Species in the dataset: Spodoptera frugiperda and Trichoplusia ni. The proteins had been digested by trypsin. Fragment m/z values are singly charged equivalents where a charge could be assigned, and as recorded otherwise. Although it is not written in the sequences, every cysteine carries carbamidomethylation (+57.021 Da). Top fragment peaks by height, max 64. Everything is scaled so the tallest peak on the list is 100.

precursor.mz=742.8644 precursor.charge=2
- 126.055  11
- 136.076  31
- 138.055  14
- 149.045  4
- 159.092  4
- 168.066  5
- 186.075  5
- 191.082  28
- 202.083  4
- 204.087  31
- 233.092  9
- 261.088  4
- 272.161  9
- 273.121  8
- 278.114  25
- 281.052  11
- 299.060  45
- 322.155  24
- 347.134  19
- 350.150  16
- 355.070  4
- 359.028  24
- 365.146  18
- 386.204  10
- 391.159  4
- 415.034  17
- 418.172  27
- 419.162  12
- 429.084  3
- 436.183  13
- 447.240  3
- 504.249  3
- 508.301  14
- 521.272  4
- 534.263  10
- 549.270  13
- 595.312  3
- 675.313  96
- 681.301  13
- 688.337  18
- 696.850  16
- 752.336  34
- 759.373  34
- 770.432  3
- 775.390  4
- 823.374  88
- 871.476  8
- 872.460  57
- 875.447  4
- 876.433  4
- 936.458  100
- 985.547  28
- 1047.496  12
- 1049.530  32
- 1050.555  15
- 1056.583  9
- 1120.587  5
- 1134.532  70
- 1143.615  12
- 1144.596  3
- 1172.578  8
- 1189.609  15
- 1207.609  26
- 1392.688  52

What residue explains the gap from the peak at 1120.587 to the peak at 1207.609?
The gap equals 87.022 and corresponds to serine (S), which has a residue mass of 87.032.

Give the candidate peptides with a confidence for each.
YNSAIIAAM[+15.9949]SQSGR
Conf.: 99%

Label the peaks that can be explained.
* 136.076 = Y immonium
* 261.088 = b2-NH3
* 272.161 = internal-SAI
* 273.121 = internal-NSA
* 278.114 = b2
* 347.134 = b3-H2O
* 365.146 = b3
* 386.204 = internal-NSAI
* 418.172 = b4-H2O
* 419.162 = b4-NH3
* 436.183 = b4
* 521.272 = a5
* 534.263 = y5
* 549.270 = b5
* 595.312 = y12-H2O 2+
* 681.301 = y6
* 688.337 = y7-CH4SO
* 752.336 = y7
* 759.373 = y8-CH4SO
* 823.374 = y8
* 872.460 = y9-CH4SO
* 936.458 = y9
* 985.547 = y10-CH4SO
* 1049.530 = y10
* 1056.583 = y11-CH4SO
* 1120.587 = y11
* 1143.615 = y12-CH4SO
* 1189.609 = y12-H2O
* 1207.609 = y12

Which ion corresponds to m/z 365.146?
m/z 365.146 is identified as b3, representing the first 3 residues (YNS), charge 1+.

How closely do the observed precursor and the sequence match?
Using the theoretical m/z of 742.8617, one obtains an error of +3.6 ppm.